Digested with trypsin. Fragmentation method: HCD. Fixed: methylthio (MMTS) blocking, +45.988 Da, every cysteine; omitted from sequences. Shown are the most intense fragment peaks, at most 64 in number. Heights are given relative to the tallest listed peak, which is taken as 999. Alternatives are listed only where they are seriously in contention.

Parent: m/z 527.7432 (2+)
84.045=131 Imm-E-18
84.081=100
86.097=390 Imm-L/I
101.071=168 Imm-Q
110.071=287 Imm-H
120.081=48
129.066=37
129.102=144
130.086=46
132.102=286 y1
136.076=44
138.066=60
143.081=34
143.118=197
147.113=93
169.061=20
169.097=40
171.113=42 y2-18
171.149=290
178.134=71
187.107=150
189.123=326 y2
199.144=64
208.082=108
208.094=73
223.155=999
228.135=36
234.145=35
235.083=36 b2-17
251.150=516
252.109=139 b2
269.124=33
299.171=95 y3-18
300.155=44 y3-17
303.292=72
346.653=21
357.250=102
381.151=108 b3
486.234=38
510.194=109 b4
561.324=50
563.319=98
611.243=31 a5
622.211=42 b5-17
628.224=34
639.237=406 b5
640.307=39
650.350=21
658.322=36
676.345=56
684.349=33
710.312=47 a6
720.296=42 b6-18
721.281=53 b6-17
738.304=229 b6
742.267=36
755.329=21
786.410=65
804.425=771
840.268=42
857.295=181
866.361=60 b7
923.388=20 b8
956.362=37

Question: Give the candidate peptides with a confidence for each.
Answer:
1. NHEEEVQGL, 99%

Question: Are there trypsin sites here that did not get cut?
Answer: No.